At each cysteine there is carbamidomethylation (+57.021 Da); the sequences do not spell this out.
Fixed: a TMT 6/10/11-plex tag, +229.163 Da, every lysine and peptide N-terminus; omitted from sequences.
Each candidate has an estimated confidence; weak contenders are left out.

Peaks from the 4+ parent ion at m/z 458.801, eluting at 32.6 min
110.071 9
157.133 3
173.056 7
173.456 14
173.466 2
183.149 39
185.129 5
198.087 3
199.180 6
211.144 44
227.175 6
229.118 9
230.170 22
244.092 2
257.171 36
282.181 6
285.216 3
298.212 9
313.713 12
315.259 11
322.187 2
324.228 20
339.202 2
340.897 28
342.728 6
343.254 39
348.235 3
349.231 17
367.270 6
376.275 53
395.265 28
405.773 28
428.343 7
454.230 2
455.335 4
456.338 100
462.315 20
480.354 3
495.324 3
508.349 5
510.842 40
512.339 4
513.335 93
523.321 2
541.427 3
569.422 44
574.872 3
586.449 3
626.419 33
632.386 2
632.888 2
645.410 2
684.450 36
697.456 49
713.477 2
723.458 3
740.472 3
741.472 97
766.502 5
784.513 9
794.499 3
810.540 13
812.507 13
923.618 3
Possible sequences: {"LLLDGAPLIAIHK": "high"}
Elemental formula: C81[13C]8H152N18[15N]2O20; Theoretical neutral mass: 1831.1701 Da; Intensity explained: 94%; Backbone bonds with an ion: 12 of 12; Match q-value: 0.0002; Source protein: Haloacid dehalogenase-like hydrolase domain-containing protein 2 (HDHD2, Q9H0R4); Position in protein: 133-145; Precursor neutral mass: 1831.175 Da; Order taken from the database: none
Peak annotations:
110.071 9 imm(H)
157.133 3 int IA-CO
173.056 7 int DG
173.456 14 ?
173.466 2 ?
183.149 39 int PL-CO
185.129 5 int IA
198.087 3 ?
199.180 6 int LL-CO
211.144 44 int PL
227.175 6 int LL
229.118 9 int LD
230.170 22 cleaved tag
244.092 2 int DGA
257.171 36 y(2)++
282.181 6 int APL
285.216 3 ?
298.212 9 int LIA
313.713 12 y(3)++
315.259 11 a(1)
322.187 2 int AIH
324.228 20 int PLI
339.202 2 int GAPL
340.897 28 y(7)+++
342.728 6 ?
343.254 39 b(1)
348.235 3 ?
349.231 17 y(4)++
367.270 6 ?
376.275 53 y(1)
395.265 28 int APLI
405.773 28 y(5)++
428.343 7 a(2)
454.230 2 ?
455.335 4 ?
456.338 100 b(2)
462.315 20 y(6)++
480.354 3 ?
495.324 3 y(2)-H2O
508.349 5 int PLIAI
510.842 40 y(7)++
512.339 4 ?
513.335 93 y(2)
523.321 2 ?
541.427 3 a(3)
569.422 44 b(3)
574.872 3 y(9)++
586.449 3 ?
626.419 33 y(3)
632.386 2 y(10)++
632.888 2 y(10)++ M+1
645.410 2 int PLIAIH
684.450 36 b(4)
697.456 49 y(4)
713.477 2 a(5)
723.458 3 b(5)-H2O
740.472 3 ?
741.472 97 b(5)
766.502 5 ?
784.513 9 a(6)
794.499 3 b(6)-H2O
810.540 13 y(5)
812.507 13 b(6)
923.618 3 y(6)

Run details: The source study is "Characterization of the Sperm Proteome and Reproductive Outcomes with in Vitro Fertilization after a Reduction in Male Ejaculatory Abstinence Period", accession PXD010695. Sample: Homo sapiens. Experimental condition: material: sperm from semen; clinical group: normal. The digestion used trypsin. Mass spectrometer Orbitrap Fusion, fragmentation HCD.